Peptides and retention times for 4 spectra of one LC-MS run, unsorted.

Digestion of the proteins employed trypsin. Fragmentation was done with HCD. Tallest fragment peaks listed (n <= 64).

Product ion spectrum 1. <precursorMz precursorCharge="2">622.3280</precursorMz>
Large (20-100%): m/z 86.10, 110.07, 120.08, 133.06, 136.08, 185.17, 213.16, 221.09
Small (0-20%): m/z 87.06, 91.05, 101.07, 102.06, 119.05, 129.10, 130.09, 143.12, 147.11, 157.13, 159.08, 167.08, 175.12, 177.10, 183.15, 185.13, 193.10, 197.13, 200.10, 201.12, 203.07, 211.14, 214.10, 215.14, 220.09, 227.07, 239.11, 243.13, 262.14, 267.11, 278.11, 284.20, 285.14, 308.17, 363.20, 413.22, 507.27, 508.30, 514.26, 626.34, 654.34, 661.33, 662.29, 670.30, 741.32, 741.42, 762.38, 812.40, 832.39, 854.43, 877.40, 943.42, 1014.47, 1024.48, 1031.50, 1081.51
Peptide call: VLAQGIHFSASN [99%]
Peak assignments:
m/z 86.10: imm. L/I
m/z 185.17: a2
m/z 120.08: imm. F
m/z 213.16: b2
m/z 133.06: y1
m/z 110.07: imm. H
m/z 1031.50: y10
m/z 101.07: imm. Q
m/z 220.09: y2
m/z 203.07: y2-NH3
m/z 662.29: y6
m/z 285.14: int(HF)
m/z 200.10: int(AQ)
m/z 87.06: imm. N
m/z 832.39: y8
m/z 943.42: y9-NH3
m/z 159.08: int(SA)
m/z 185.13: int(LA)
m/z 157.13: int(LA-CO)
m/z 1014.47: y10-NH3
m/z 284.20: b3
m/z 308.17: int(GIH)
Retention time: 36.3 min

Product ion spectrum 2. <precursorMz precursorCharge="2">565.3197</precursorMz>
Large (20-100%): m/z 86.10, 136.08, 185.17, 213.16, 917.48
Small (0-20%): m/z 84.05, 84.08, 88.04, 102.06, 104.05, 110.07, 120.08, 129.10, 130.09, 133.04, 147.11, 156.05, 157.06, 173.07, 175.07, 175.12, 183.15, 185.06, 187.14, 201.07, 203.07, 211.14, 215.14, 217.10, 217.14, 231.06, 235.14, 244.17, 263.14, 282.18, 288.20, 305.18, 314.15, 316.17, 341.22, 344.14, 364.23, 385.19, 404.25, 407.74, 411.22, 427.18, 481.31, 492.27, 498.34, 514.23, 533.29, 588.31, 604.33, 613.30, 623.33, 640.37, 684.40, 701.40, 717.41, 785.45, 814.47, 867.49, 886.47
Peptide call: VICPIAEVGTK [99%]
Peak assignments:
m/z 86.10: imm. L/I
m/z 185.17: a2
m/z 917.48: y9
m/z 213.16: b2
m/z 604.33: y6
m/z 814.47: y8
m/z 407.74: y8^2+
m/z 183.15: int(PI-CO)
m/z 404.25: y4
m/z 147.11: y1
m/z 717.41: y7
m/z 129.10: y1-H2O
m/z 211.14: int(PI)
m/z 305.18: y3
m/z 316.17: b3
m/z 102.06: imm. E
m/z 217.10: int(IC)
m/z 84.08: imm. K-NH3
m/z 201.07: int(CP)
m/z 314.15: int(ICP)
m/z 84.05: imm. E-H2O
m/z 533.29: y5
m/z 411.22: int(PIAE)
m/z 385.19: int(CPIA)
m/z 130.09: y1-NH3
m/z 282.18: int(PIA)
m/z 173.07: int(CP-CO)
Retention time: 39.8 min

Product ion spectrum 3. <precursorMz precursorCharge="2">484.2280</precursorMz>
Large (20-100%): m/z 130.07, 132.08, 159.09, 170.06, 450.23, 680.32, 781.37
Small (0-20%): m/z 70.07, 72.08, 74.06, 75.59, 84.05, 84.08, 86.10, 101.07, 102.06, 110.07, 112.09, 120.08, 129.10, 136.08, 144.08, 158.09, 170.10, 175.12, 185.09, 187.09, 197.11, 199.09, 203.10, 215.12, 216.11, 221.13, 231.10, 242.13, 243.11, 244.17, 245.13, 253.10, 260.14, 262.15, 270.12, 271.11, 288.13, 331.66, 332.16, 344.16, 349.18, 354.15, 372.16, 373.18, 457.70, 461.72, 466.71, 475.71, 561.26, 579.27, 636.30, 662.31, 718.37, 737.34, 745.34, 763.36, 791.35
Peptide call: WTTETSSR [99%]
Peak assignments:
m/z 159.09: imm. W
m/z 680.32: y6
m/z 781.37: y7
m/z 450.23: y4
m/z 579.27: y5
m/z 175.12: y1
m/z 349.18: y3
m/z 74.06: imm. T
m/z 260.14: a2
m/z 288.13: b2
m/z 84.05: imm. E-H2O
m/z 102.06: imm. E
m/z 475.71: precursor-NH3^2+
m/z 185.09: int(TT-H2O)
m/z 561.26: y5-H2O
m/z 158.09: y1-NH3
m/z 203.10: int(TT)
m/z 332.16: y3-NH3
m/z 245.13: y2-NH3
m/z 262.15: y2
m/z 763.36: y7-H2O
m/z 662.31: y6-H2O
m/z 270.12: b2-H2O
m/z 331.66: y6-H2O^2+
m/z 112.09: imm. R-NH3
m/z 231.10: int(TE)
Retention time: 11.7 min

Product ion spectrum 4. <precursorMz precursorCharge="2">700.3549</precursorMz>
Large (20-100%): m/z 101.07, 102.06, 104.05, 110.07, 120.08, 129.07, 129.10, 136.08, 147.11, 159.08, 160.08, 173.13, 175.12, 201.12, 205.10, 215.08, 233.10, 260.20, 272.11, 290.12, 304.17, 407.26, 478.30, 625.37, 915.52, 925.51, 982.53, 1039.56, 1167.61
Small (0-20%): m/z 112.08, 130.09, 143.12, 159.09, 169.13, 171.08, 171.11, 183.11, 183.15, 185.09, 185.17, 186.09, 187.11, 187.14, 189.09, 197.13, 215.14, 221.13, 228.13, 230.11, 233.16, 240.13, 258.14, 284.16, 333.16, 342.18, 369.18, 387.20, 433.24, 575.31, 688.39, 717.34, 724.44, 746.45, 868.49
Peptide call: MTGAGGGGSVFAFLK [99%]
Peak assignments:
m/z 120.08: imm. F
m/z 104.05: imm. M
m/z 1039.56: y11
m/z 205.10: a2
m/z 233.10: b2
m/z 272.11: b3-H2O
m/z 147.11: y1
m/z 290.12: b3
m/z 159.08: int(TG)
m/z 129.10: y1-H2O
m/z 215.08: b2-H2O
m/z 101.07: int(GA-CO)
m/z 982.53: y10
m/z 1167.61: y13
m/z 478.30: y4
m/z 925.51: y9
m/z 625.37: y5
m/z 260.20: y2
m/z 407.26: y3
m/z 129.07: int(GA)
m/z 130.09: y1-NH3
m/z 230.11: int(TGA)
m/z 868.49: y8
m/z 186.09: int(GAG)
m/z 187.11: int(SV)
m/z 575.31: y13-H2O^2+
m/z 724.44: y6
Retention time: 60.6 min